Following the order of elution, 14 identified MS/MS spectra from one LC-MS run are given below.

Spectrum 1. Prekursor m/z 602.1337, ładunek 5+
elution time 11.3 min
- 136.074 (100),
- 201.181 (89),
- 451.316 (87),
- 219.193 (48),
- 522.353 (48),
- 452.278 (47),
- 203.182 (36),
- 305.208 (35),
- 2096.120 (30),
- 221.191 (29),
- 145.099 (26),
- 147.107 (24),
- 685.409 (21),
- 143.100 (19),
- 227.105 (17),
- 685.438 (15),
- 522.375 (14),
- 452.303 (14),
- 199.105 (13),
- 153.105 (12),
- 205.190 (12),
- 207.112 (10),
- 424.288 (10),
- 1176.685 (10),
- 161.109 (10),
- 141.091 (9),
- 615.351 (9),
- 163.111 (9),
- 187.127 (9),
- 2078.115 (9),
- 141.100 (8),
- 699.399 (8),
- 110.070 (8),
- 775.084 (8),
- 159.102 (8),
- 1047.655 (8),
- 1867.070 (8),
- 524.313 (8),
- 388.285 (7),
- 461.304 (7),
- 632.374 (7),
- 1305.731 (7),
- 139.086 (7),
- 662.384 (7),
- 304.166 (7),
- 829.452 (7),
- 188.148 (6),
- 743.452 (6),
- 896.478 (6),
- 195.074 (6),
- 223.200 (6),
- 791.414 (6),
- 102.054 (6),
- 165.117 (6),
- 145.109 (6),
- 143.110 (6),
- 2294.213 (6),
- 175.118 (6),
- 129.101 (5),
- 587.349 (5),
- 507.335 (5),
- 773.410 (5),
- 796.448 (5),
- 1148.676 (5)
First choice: (itraq8)-FYK(itraq8)EEEK(itraq8)NDPEYAK(itraq8)
ID confidence: very high, 99%
Identified fragments:
mz,ion
136.07,imm(Y)
451.32,y1+
522.35,y2+
452.28,b1+
2096.12,b9+
685.41,y3+
424.29,a1+
1176.69,b4+
615.35,b2+
2078.12,b9-H2O+
699.40,b9+++
1047.66,b3+
1867.07,b7+
1305.73,b5+
791.41,internal-EK(itraq8)ND
102.05,imm(E)
587.35,a2+
796.45,y4-H2O+

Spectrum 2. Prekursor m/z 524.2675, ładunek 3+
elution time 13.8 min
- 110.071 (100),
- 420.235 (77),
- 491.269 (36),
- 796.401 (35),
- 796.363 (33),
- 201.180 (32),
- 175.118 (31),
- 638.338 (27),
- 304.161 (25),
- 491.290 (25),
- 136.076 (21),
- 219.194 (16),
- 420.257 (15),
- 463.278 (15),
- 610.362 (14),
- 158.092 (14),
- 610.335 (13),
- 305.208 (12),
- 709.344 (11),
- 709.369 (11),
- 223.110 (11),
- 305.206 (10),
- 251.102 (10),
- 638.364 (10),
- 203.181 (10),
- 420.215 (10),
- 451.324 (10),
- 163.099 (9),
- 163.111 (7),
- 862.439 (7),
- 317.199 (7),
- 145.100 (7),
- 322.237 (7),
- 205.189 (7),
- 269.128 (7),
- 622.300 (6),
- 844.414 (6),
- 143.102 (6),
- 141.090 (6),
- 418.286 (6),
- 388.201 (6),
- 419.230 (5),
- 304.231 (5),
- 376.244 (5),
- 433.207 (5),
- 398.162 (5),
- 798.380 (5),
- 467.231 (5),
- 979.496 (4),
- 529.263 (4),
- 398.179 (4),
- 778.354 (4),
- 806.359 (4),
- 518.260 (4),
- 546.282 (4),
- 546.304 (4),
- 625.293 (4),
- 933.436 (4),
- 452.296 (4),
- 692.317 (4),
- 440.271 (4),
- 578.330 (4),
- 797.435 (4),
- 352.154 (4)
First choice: (itraq8)-DAFHSYIEER
ID confidence: very high, 99%
Identified fragments:
mz,ion
110.07,imm(H)
420.24,b1+
491.27,b2+
796.36,y6+
175.12,y1+
638.34,b3+
304.16,y2+
136.08,imm(Y)
463.28,a2+
158.09,y1-NH3+
610.34,a3+
305.21,tag ion
709.34,y5+
251.10,internal-SY
862.44,b5+
844.41,b5-H2O+
388.20,b4++
433.21,y3+
529.26,y4-NH3+
778.35,y6-H2O+
518.26,p-H2O+++
546.28,y4+
933.44,y7+
692.32,y5-NH3+

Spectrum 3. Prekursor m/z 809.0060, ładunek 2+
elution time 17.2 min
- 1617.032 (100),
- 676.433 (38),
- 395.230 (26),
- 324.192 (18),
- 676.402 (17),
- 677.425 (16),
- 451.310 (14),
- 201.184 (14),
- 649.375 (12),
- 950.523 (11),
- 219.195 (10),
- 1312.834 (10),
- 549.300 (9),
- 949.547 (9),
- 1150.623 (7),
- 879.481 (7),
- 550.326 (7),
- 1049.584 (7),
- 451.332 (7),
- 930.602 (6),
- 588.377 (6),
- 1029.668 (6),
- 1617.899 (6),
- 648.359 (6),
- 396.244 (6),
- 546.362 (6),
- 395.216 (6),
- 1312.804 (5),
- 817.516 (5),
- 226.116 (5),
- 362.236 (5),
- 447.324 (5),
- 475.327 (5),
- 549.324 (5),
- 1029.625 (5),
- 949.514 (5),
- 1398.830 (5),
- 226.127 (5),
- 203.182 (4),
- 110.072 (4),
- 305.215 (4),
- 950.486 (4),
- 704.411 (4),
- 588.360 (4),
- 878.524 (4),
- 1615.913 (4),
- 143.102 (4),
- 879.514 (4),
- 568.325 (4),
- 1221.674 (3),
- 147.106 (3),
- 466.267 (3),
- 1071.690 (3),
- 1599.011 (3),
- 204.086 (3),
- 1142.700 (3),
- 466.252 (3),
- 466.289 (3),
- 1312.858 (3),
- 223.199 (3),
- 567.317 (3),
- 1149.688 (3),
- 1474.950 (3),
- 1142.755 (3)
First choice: (itraq8)-GLAGTILVHK(itraq8)
ID confidence: high, 90%
Identified fragments:
mz,ion
1617.03,p+
676.43,a5+
451.31,y1+
930.60,b7+
588.38,y2+
1029.67,b8+
546.36,b3+
817.52,b6+
362.24,b1+
447.32,a2+
475.33,b2+
110.07,imm(H)
305.22,tag ion
704.41,b5+
1071.69,y7+
1142.70,y8+

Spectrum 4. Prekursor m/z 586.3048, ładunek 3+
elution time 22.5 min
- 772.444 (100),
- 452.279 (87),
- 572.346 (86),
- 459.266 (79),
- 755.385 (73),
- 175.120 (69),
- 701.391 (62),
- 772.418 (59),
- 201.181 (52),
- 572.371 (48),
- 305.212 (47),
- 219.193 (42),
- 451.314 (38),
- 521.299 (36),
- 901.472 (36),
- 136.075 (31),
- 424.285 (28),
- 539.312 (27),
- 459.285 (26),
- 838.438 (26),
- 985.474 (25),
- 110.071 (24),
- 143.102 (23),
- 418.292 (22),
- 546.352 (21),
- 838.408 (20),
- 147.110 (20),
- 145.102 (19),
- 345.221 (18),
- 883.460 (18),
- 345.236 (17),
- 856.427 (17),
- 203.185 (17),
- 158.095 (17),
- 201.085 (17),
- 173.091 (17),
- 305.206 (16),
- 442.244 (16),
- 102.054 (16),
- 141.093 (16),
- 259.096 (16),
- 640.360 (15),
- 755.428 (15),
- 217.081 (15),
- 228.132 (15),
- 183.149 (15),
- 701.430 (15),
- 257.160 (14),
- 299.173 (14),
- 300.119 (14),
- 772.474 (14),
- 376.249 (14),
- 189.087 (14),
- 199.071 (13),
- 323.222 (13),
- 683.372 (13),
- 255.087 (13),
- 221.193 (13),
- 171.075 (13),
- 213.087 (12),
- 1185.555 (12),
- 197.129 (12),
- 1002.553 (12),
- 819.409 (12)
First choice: (itraq8)-FSTDTEAELNAVR
ID confidence: very high, 99%
Identified fragments:
mz,ion
452.28,b1+
572.35,y5+
459.27,y4+
755.39,b4+
175.12,y1+
701.39,y6+
305.21,tag ion
521.30,b2-H2O+
901.47,y8+
424.29,a1+
539.31,b2+
985.47,b6+
345.22,y3+
883.46,y8-H2O+
856.43,b5+
158.10,y1-NH3+
201.09,internal-EA
173.09,internal-EA-CO
442.24,y4-NH3+
102.05,imm(E)
640.36,b3+
217.08,internal-TD
228.13,internal-LN
257.16,y2-NH3+
299.17,internal-LNA
189.09,internal-ST
199.07,internal-TD-H2O
171.08,internal-ST-H2O
1185.56,b8+

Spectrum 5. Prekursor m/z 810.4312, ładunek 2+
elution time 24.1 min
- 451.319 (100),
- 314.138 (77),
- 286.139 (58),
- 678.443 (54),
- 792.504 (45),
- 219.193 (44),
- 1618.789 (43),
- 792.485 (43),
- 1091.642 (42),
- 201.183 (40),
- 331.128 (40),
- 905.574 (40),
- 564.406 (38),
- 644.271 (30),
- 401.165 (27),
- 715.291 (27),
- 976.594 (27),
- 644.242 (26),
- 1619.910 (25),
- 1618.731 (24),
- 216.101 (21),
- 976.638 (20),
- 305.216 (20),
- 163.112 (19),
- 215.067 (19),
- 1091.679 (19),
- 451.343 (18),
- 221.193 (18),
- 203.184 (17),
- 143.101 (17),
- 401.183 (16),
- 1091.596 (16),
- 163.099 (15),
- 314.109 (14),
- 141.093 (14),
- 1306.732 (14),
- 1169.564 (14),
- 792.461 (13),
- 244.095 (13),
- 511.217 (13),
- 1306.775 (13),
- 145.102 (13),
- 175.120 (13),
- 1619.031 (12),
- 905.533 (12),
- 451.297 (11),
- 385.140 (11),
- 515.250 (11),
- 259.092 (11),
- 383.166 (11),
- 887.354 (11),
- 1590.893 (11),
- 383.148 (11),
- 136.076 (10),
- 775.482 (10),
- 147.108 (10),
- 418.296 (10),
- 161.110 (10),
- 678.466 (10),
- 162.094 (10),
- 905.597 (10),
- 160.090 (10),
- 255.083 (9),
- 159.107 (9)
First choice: (ac)-GDVSQDALNNLK(itraq8)
ID confidence: very high, 99%
Identified fragments:
mz,ion
451.32,y1+
314.14,b3+
286.14,a3+
678.44,y3+
792.49,y4+
1091.64,y7+
331.13,internal-SQD
905.57,y5+
564.41,y2+
401.17,b4+
715.29,b7+
976.59,y6+
644.24,b6+
216.10,internal-SQ
305.22,tag ion
215.07,b2+
1306.73,y9+
1169.56,b11+
244.10,internal-QD
511.22,b5-H2O+

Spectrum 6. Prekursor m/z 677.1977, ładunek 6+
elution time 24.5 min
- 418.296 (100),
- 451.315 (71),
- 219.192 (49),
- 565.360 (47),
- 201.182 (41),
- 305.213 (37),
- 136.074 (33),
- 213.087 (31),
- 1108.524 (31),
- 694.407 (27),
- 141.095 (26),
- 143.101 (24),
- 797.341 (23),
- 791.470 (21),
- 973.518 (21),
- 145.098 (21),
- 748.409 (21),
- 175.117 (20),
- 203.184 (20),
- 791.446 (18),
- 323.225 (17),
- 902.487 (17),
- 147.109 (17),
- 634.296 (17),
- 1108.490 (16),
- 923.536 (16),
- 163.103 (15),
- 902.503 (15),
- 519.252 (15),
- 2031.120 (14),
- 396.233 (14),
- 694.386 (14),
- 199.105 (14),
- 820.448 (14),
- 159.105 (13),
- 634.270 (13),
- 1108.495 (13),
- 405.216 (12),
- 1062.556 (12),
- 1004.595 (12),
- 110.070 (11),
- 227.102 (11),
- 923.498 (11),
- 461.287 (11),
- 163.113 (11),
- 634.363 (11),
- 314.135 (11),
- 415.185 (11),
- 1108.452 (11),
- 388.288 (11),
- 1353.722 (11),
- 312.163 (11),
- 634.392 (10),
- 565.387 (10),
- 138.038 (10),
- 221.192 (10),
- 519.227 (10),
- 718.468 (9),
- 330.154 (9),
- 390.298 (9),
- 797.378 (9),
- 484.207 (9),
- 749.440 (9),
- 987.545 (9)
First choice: (itraq8)-LSENATAAASTEVEIK(itraq8)PSETSAIASAEPENK(itraq8)
ID confidence: high, 90%
Identified fragments:
mz,ion
418.30,b1+
451.32,y1+
565.36,y2+
305.21,tag ion
694.41,y3+
973.52,b7-H2O+
748.41,b4+
791.45,y4+
902.49,b6-H2O+
396.23,y4++
1062.56,b8+
634.36,b3+
314.14,internal-PSE
390.30,a1+

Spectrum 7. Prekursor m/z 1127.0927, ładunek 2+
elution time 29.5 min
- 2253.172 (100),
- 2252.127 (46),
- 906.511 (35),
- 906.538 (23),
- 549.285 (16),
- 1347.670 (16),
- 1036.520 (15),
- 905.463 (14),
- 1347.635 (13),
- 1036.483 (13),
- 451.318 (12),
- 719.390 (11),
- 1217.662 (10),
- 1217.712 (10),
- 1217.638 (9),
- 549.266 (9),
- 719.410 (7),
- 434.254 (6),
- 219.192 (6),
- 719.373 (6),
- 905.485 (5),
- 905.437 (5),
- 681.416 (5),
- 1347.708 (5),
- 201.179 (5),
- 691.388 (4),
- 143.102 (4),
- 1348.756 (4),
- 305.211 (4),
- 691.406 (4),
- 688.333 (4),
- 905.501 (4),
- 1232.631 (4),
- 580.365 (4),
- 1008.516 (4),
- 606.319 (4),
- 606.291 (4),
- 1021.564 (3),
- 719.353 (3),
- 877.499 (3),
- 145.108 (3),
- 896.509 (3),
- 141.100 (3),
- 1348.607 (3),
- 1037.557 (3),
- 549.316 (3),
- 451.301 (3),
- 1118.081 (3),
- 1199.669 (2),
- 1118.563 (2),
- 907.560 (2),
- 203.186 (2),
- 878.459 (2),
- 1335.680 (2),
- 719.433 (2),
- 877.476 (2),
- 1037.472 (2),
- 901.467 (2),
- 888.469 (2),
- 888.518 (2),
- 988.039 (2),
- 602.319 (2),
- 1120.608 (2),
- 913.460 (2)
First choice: (itraq8)-EDGLWMPVDPQTEK(itraq8)
ID confidence: very high, 99%
Identified fragments:
mz,ion
2253.17,p+
906.51,y5+
549.29,b2+
1347.67,b9+
1036.52,b6+
905.46,b5+
451.32,y1+
719.39,b4+
1217.66,y8+
434.25,b1+
681.42,y3+
305.21,tag ion
1232.63,b8+
580.37,y2+
1008.52,a6+
1021.56,y6+
1118.08,p-H2O++
1199.67,y8-H2O+
1118.56,p-NH3++
877.48,a5+
901.47,y13-H2O++
888.52,y5-H2O+
1120.61,y7+

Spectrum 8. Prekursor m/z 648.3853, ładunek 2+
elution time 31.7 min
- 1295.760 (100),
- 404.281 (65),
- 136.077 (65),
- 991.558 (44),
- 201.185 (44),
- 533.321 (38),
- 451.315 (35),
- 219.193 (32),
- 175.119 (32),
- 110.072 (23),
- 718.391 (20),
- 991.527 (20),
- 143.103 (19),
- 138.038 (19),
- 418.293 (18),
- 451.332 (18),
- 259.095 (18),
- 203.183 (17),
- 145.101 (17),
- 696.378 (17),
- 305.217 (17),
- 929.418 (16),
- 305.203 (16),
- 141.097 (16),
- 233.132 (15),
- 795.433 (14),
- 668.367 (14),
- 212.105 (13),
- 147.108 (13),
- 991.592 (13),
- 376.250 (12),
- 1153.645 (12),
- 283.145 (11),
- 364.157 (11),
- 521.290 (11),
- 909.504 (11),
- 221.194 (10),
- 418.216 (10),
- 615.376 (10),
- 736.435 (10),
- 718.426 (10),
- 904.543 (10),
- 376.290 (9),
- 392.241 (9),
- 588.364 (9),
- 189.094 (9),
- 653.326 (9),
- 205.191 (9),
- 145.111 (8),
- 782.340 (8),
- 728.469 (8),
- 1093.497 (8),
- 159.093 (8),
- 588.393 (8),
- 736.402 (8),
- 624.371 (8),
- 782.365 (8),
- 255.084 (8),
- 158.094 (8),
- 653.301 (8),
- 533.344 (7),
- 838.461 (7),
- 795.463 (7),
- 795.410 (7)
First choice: (itraq8)-SEFLQVLR
ID confidence: high, 90%
Identified fragments:
mz,ion
175.12,y1+
991.53,b6-NH3+
668.37,b3+
521.29,b2+
909.50,b5+
904.54,y7+
392.24,b1+
158.09,y1-NH3+

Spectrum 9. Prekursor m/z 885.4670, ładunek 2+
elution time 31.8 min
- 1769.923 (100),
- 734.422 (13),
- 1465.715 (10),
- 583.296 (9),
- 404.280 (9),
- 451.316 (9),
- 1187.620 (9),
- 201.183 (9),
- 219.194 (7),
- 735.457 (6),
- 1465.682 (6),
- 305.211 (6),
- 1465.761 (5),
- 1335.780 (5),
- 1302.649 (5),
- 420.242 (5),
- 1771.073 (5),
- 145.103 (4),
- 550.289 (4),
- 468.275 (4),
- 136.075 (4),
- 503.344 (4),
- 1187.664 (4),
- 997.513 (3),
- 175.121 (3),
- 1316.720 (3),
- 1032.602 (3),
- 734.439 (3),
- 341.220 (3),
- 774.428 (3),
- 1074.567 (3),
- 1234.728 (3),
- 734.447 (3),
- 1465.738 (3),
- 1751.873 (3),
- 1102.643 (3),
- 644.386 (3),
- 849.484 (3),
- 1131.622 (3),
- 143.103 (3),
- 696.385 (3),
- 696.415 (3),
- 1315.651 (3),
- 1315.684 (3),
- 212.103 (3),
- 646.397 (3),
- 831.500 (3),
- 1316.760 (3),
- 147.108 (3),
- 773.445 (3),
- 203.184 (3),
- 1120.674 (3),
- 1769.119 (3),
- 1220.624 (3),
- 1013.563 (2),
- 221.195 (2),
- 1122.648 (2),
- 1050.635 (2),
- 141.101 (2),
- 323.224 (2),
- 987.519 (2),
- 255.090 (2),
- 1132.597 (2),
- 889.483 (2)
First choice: (itraq8)-YDLSVDEAVELGR
ID confidence: high, 90%
Identified fragments:
mz,ion
1769.92,p+
583.30,b2+
1187.62,y11+
305.21,tag ion
1302.65,y12+
468.28,b1+
136.08,imm(Y)
997.51,b6+
175.12,y1+
696.39,b3+
987.52,y9+

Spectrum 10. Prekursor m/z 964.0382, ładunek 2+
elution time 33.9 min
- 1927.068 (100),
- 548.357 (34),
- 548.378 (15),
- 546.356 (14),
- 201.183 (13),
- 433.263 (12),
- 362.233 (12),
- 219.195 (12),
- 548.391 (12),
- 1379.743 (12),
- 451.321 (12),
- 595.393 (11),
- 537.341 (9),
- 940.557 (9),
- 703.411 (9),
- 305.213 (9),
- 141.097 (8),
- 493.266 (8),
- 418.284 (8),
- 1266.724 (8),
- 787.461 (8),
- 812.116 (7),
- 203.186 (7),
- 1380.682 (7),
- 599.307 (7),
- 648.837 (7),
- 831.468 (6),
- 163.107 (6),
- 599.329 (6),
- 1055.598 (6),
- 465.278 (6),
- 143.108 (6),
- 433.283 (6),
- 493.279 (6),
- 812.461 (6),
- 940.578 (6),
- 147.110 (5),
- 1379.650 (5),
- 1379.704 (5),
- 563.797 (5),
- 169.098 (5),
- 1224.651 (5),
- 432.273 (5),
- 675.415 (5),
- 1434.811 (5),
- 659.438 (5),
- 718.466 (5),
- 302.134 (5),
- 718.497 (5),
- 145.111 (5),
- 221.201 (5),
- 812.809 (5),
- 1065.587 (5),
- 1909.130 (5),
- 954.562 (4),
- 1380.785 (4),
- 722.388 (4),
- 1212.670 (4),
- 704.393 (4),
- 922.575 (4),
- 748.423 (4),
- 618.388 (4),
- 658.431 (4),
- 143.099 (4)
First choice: (itraq8)-GMPMPSIFVDPK(itraq8)
ID confidence: high, 90%
Identified fragments:
mz,ion
1927.07,p+
548.38,y2+
362.23,b1+
451.32,y1+
305.21,tag ion
465.28,a2+
493.28,b2+
1379.70,b10+
1434.81,y10+

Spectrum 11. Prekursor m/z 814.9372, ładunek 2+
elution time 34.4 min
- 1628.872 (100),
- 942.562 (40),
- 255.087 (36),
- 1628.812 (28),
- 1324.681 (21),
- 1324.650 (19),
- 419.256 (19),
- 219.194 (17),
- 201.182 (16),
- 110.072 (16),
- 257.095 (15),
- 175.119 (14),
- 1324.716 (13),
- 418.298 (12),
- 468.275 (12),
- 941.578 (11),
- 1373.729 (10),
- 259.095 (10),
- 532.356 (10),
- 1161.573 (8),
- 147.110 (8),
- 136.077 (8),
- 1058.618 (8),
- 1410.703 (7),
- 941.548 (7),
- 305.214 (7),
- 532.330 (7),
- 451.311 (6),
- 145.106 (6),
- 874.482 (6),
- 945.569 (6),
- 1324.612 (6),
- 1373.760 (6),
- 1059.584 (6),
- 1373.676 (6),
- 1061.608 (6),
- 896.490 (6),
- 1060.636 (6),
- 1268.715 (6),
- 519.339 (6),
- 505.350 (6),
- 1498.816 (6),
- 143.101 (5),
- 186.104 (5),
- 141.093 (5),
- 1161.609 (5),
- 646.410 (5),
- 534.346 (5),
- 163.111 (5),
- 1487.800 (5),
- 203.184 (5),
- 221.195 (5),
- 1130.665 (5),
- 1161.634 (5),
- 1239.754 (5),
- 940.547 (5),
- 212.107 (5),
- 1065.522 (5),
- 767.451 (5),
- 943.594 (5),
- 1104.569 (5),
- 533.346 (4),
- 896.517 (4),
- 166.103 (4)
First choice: (itraq8)-YGTEFYILYR
ID confidence: high, 90%
Identified fragments:
mz,ion
1628.87,p+
175.12,y1+
468.28,b1+
136.08,imm(Y)
305.21,tag ion
874.48,y6+
1161.61,y9+
1065.52,b6+
1104.57,y8+

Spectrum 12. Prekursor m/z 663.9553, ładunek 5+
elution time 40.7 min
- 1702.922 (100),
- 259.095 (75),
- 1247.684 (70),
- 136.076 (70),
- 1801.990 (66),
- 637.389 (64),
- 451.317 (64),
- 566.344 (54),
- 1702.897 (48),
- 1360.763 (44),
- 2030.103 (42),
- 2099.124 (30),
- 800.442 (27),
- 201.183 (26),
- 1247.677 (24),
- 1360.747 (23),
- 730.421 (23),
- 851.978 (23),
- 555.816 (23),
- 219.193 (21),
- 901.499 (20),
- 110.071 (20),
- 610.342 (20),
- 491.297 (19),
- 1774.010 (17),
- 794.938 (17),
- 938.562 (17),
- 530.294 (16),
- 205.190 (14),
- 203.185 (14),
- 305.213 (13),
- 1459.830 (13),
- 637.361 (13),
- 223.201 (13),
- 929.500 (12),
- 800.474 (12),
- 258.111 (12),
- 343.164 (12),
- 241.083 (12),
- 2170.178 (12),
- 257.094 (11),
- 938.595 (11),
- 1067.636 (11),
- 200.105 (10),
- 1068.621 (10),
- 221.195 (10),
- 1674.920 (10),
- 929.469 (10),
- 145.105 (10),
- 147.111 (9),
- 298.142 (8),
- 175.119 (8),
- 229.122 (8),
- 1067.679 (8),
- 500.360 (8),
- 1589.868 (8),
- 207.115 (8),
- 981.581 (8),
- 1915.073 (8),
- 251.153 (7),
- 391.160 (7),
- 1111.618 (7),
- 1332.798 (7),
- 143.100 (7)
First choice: (itraq8)-K(itraq8)EDEHLVENVLDSAAQEYADK(itraq8)
ID confidence: very high, 99%
Identified fragments:
mz,ion
1702.92,b9+
1247.68,b5+
136.08,imm(Y)
1801.99,b10+
637.39,y3+
451.32,y1+
566.34,y2+
1360.76,b6+
2030.10,b12+
2099.12,b13-H2O+
800.44,y4+
730.42,b7++
555.82,b4++
901.50,b10++
110.07,imm(H)
491.30,b3++
794.94,b8++
530.29,b8+++
305.21,tag ion
1459.83,b7+
343.16,internal-VEN
2170.18,b14-H2O+
200.11,internal-AQ
1674.92,a9+
981.58,b3+
1915.07,b11+

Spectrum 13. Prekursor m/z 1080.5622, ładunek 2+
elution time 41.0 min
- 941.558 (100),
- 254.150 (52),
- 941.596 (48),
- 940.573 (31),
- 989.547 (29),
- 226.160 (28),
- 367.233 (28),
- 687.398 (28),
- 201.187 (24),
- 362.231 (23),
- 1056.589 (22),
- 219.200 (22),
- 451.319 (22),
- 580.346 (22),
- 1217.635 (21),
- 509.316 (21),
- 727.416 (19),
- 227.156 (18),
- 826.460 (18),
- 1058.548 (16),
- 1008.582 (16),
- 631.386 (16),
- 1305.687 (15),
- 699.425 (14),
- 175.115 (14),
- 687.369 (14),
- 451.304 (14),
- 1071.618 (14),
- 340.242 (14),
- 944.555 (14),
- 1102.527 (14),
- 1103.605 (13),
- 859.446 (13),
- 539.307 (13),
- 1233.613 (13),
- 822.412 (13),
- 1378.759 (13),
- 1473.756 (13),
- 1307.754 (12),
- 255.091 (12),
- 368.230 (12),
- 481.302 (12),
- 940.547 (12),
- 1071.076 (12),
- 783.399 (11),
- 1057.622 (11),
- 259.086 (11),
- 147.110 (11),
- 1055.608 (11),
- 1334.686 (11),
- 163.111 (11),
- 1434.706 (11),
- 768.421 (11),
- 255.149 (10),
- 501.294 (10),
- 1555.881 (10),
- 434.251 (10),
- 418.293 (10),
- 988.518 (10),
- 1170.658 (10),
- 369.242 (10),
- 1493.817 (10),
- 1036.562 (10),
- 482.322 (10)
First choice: (itraq8)-GFAFVTMGSVGDAQEAIR
ID confidence: high, 90%
Identified fragments:
mz,ion
362.23,b1+
580.35,b3+
727.42,b4+
826.46,b5+
1058.55,b7+
175.12,y1+
687.37,y6+
1102.53,y11+
1233.61,y12+
1473.76,b12+
481.30,a2+

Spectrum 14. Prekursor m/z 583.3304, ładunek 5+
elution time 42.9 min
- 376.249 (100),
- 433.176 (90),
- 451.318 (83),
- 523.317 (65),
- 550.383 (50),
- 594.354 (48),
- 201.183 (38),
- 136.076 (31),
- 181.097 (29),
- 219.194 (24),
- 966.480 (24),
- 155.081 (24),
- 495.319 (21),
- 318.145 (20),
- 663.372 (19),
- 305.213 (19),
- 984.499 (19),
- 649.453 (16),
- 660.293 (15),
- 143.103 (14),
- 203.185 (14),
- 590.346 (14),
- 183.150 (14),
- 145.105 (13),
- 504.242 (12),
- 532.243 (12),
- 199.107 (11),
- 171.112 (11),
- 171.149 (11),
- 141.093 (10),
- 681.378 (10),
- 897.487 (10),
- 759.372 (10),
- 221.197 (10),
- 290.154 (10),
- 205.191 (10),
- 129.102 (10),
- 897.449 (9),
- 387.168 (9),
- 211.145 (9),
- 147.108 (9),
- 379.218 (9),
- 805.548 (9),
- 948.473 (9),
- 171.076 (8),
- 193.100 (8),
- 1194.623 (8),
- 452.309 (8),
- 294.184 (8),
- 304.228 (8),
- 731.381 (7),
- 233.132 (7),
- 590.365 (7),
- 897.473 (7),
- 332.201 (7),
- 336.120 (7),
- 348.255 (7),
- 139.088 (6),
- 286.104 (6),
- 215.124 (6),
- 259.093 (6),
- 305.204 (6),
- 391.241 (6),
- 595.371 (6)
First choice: (itraq8)-AFASTDSPLPTIPGYDVAGVVVK(itraq8)
ID confidence: very high, 99%
Identified fragments:
mz,ion
376.25,b1+
451.32,y1+
523.32,b2+
550.38,y2+
594.35,b3+
136.08,imm(Y)
181.10,internal-PT-H2O
966.48,b7-H2O+
155.08,internal-PG
495.32,a2+
318.15,internal-PGY
663.37,b4-H2O+
305.21,tag ion
984.50,b7+
649.45,y3+
183.15,internal-PL-CO
532.24,internal-PGYDV
199.11,internal-PT
171.11,internal-VA
681.38,b4+
211.15,internal-PL
805.55,y5+
1194.62,b9+
897.47,b6+
336.12,internal-GYD
348.26,a1+

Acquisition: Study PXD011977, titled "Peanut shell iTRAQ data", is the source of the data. The material is from Arachis hypogaea. The sample: run type: fraction series; material: shell; extract: high-pH reversed-phase peptide fraction; itraq channels: mixed treatment conditions. The protease here was trypsin. Recorded on TripleTOF 5600.